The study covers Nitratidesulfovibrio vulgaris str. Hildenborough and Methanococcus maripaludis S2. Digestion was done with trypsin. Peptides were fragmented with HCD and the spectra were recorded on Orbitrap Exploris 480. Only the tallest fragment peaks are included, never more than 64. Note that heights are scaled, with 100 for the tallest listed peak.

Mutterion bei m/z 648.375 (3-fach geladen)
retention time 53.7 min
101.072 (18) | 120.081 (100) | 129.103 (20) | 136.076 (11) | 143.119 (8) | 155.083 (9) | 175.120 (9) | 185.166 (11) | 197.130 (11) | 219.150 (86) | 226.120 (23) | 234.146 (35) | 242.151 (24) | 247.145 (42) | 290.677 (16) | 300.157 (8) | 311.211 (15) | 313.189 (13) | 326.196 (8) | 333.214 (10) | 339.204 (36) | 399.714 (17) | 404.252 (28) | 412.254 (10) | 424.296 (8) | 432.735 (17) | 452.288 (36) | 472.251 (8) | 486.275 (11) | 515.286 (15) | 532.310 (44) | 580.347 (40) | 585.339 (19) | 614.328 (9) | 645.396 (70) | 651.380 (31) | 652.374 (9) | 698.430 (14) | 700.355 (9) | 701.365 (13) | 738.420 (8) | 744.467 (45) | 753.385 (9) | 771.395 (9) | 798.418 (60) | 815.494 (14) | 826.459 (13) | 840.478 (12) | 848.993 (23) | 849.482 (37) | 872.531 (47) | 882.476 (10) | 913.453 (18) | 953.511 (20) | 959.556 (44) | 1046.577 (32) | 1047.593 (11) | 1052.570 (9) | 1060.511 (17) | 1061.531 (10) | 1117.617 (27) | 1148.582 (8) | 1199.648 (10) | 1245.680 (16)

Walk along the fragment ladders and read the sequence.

The precursor ion at m/z 648.375 carries charge 3+, so its neutral mass is 1942.103 Da.

y-ion ladder, read starting at the C-terminus, from H2O plus a proton (19.018):
y2 234.146: +215.128 = tentatively K + S, order unknown
y3 333.214: +99.068 = V
y4 404.252: +71.038 = A
y5 532.310: +128.058 = Q
y6 645.396: +113.086 = L/I
y7 744.467: +99.071 = V
y8 815.494: +71.027 = A
y9 872.531: +57.037 = G
y10 959.556: +87.025 = S
y11 1046.577: +87.021 = S
y12 1117.617: +71.040 = A
y13 1245.680: +128.063 = Q
End of the y ladder to MH+: 697.43 = a gap of unknown composition

The b series is read from the N-terminus and starts from a proton (1.007):
b2 247.145: +246.138 = tentatively F + V, order unknown
b(n) 472.251: +225.106 = tentatively P + Q, order unknown
b(n) 585.339: +113.088 = L/I
b(n) 698.430: +113.091 = L/I
b(n) 1199.648: +501.218 = a gap of unknown composition

Sequence with mass gaps: {246.138}{225.106}LLQASSGAVLQAV{215.128}. Each L may be isoleucine.

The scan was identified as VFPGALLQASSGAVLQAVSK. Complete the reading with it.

The gap of 246.138 is VF, calculated 246.137.
The gap of 225.106 is PGA, calculated 225.111.
The gap of 215.128 is SK, calculated 215.127.
Total: 1942.089 Da calculated, 1942.103 Da from the precursor.

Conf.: 0.99
Peak identities: 101.072: immonium Q | 120.081: immonium F | 129.103: y1-18 | 155.083: internal-PG | 219.150: a2 | 226.120: internal-PGA | 234.146: y2 | 242.151: internal-LQ | 247.145: b2 | 313.189: internal-LQA | 333.214: y3 | 339.204: internal-PGAL | 404.252: y4 | 412.254: internal-AVLQ | 452.288: internal-PGALL | 472.251: b5 | 515.286: y5-17 | 532.310: y5 | 580.347: internal-PGALLQ | 585.339: b6 | 614.328: y13-18(2+) | 645.396: y6 | 698.430: b7 | 744.467: y7 | 815.494: y8 | 840.478: y18-17(2+) | 848.993: y18(2+) | 872.531: y9 | 959.556: y10 | 1046.577: y11 | 1117.617: y12 | 1199.648: b13 | 1245.680: y13